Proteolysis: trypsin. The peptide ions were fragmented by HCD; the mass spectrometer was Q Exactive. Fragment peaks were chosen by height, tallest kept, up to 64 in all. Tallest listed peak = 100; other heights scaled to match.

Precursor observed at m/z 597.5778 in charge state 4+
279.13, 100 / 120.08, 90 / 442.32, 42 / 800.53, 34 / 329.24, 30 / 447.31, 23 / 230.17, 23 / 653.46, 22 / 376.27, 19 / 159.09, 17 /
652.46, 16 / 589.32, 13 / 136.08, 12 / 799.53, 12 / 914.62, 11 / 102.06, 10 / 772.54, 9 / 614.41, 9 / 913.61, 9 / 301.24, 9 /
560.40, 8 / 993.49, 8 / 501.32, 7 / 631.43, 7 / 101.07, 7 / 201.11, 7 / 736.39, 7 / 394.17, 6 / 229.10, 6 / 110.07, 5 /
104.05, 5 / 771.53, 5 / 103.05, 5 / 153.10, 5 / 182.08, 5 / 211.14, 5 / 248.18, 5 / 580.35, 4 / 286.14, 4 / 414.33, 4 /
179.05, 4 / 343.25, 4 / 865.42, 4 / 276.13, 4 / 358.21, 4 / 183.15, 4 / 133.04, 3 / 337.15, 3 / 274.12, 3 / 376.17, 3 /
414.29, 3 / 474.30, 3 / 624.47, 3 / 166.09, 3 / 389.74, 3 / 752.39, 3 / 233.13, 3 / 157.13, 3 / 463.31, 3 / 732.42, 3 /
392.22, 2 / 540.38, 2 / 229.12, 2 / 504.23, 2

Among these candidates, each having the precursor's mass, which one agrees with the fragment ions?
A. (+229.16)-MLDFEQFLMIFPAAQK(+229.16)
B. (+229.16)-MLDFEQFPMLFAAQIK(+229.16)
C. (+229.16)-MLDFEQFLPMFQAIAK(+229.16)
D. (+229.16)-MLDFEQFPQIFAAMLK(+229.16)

C fits best. Series b and y, matched ions: 6 for A, 6 for B, 8 for C and 6 for D.

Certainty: 99%
Annotation:
376.27	y1
447.31	y2
560.40	y3
631.43	y4
474.30	b2
589.32	b3
736.39	b4
993.49	b6
614.41	y4-NH3
358.21	int. FLP
376.17	int. PMF
504.23	int. PMFQ
101.07	Imm-Q
102.06	Imm-E
104.05	Imm-M
120.08	Imm-F
230.17	cleaved tag